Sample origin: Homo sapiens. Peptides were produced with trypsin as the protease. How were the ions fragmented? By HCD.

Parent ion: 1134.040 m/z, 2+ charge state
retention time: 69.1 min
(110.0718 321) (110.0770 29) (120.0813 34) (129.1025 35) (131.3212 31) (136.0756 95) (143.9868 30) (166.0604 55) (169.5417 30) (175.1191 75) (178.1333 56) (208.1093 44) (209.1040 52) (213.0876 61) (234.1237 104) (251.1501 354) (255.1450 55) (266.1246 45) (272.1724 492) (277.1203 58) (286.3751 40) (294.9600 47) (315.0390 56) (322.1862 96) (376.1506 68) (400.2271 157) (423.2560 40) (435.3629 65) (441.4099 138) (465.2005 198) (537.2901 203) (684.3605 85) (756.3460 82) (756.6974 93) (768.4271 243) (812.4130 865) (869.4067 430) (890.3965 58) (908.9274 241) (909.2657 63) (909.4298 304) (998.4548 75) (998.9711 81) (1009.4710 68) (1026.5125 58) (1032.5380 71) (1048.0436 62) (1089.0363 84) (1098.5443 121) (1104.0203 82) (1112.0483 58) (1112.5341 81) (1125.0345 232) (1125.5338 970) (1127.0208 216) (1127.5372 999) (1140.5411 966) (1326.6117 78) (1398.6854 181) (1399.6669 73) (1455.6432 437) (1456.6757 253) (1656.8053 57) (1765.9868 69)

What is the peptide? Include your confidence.
LHAEFAAERDWEQFHQPR - 0.99

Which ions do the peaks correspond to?
1127.5372 = y8, 1125.5338 = prec-NH3++, 1140.5411 = b10, 812.4130 = y6, 272.1724 = y2, 1455.6432 = b12, 869.4067 = b8, 251.1501 = b2, 110.0718 = imm H, 909.4298 = y14++ M+1, 908.9274 = y14++, 1125.0345 = prec-H2O++, 537.2901 = y4, 1398.6854 = y10, 400.2271 = y3, 322.1862 = b3, 684.3605 = y5, 1326.6117 = b11, 998.4548 = b16++, 175.1191 = y1, 277.1203 = int. EF, 255.1450 = y2-NH3, 209.1040 = int. HA, 266.1246 = int. HQ, 120.0813 = imm F